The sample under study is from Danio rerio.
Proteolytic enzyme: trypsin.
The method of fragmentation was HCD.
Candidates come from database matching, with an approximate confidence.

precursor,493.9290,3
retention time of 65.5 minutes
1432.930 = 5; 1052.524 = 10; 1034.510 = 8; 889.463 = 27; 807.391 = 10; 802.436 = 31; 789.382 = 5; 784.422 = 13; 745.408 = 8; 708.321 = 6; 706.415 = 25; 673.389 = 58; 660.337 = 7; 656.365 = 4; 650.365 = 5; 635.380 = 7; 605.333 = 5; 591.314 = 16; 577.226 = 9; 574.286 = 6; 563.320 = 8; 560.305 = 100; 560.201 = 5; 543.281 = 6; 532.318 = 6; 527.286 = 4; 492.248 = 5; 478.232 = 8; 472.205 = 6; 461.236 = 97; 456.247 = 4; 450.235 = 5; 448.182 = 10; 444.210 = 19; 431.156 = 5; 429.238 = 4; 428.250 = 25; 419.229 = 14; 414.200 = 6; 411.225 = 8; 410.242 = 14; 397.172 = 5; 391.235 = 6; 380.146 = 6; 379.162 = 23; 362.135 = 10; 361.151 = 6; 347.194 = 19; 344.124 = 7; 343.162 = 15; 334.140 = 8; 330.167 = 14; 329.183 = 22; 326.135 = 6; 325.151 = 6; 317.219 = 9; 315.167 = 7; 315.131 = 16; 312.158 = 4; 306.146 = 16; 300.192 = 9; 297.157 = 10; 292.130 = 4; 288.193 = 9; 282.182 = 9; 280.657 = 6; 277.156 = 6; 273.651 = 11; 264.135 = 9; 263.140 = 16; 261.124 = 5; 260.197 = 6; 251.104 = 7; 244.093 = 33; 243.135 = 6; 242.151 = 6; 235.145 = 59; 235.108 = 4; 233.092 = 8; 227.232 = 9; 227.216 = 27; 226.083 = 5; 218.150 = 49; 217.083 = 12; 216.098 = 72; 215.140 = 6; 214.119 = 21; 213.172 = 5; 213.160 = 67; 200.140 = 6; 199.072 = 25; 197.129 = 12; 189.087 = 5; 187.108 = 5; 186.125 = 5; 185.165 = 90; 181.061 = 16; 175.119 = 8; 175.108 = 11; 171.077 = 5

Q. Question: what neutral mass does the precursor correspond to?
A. 1478.765 Da [(m/z − 1.00728) × 3].

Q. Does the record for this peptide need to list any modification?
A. None.

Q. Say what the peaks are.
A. 560.305 -> y5, 461.236 -> y4, 185.165 -> a2, 216.098 -> int SQ, 213.160 -> b2, 673.389 -> y6, 218.150 -> y2, 244.093 -> int NE, 802.436 -> y7, 889.463 -> y8, 428.250 -> b4, 199.072 -> int SE-H2O, 379.162 -> int SQY, 329.183 -> y3-H2O, 214.119 -> int VN, 444.210 -> y4-NH3, 347.194 -> y3, 315.131 -> int NEA, 591.314 -> b5, 343.162 -> int VNE, 330.167 -> y3-NH3, 410.242 -> b4-H2O, 784.422 -> y7-H2O, 217.083 -> int SE, 1052.524 -> y9, 362.135 -> int YSE-H2O, 297.157 -> int VSQ-H2O, 807.391 -> b7, 264.135 -> int QY-CO, 300.192 -> b3, 282.182 -> b3-H2O, 1034.510 -> y9-H2O, 478.232 -> int VSQY, 411.225 -> b4-NH3, 233.092 -> int YS-H2O, 563.320 -> a5, 660.337 -> b6-H2O, 315.167 -> int VSQ, 251.104 -> int YS, 361.151 -> int SQY-H2O, 243.135 -> int EL, 280.657 -> y5++, 543.281 -> y5-NH3, 200.140 -> y2-H2O, 215.140 -> int EL-CO, 325.151 -> int VNE-H2O, 380.146 -> int YSE, 574.286 -> b5-NH3, 414.200 -> int VNEA, 189.087 -> int SE-CO, 789.382 -> b7-H2O, 187.108 -> int VS, 226.083 -> int NE-H2O, 186.125 -> int VN-CO, 292.130 -> int QY, 429.238 -> int SELV, 656.365 -> y6-NH3, 456.247 -> int ELVN

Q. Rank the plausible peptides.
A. {"IVSQYSELVNEAK": "almost certain"}

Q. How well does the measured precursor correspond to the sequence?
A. m/z calculated: 493.9278. Resulting error: +2.4 ppm.

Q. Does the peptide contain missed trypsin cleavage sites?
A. Missed sites: 0.